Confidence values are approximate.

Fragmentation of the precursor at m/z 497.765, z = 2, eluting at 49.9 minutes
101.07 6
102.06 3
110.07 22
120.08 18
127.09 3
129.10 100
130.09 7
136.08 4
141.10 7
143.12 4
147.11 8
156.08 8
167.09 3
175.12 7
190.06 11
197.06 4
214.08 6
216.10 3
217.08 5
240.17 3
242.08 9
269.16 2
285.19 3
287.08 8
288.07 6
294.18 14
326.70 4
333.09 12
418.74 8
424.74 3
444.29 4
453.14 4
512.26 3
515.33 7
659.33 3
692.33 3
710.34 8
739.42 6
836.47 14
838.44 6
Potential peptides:
1. [+57.0215]-VKETADFK: probable, 90%
Mods: carbamidomethylation on the N-terminus
Molecular formula: C44H71N11O15
Theoretical neutral mass: 993.5131 Da
Bond coverage: 4 of 7
Protein: Filamin-A (FLNA, P21333)
Precursor neutral mass: 993.515 Da
Order taken from the database: E3-D6
Annotated peaks: [(102.06, "immonium E"), (120.08, "immonium F"), (129.10, "a(1)+"), (130.09, "y(1)-NH3+"), (147.11, "y(1)+"), (285.19, "b(2)+"), (294.18, "y(2)+"), (692.33, "y(6)-H2O+"), (710.34, "y(6)+"), (838.44, "y(7)+")]

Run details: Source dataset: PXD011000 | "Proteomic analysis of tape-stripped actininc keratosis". Species sampled: Homo sapiens. The sample: material: skin stratum corneum (tape strip); clinical group: actinic keratosis lesion. Protease: trypsin. Spectra were recorded on Q Exactive using HCD fragmentation.